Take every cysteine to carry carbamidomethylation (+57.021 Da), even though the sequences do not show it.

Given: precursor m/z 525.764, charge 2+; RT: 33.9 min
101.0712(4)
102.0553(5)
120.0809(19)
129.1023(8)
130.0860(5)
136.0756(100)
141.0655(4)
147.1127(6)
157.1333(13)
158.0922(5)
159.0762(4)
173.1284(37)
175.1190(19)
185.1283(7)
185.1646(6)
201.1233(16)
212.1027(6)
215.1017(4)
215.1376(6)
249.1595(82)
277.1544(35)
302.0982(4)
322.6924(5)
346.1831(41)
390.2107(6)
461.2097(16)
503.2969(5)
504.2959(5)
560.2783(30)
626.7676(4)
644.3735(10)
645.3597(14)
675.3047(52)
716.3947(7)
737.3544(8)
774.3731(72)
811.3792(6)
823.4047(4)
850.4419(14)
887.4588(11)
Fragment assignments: Y immonium at 136.08, a(2) at 249.16, y(7) at 774.37, y(6) at 675.30, y(3) at 346.18, b(2) at 277.15, y(5) at 560.28, y(1) at 175.12, y(4) at 461.21, y(8) at 887.46, y(1)-NH3 at 158.09, VD internal at 215.10
Match: YLVDVDGNR
ID confidence: confident
Runners-up: n/a
Mods: none; Share of listed intensity explained: 66%; Backbone bonds with an ion: 7 of 8; Source protein: 4-aminobutyrate aminotransferase, mitochondrial (ABAT, P80404); Position in protein: 84-92; Species: Homo sapiens; Observed mass: 1049.513 Da; Residues whose order the peaks leave open: G7-N8

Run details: The sample comes from Homo sapiens. The method of fragmentation was HCD.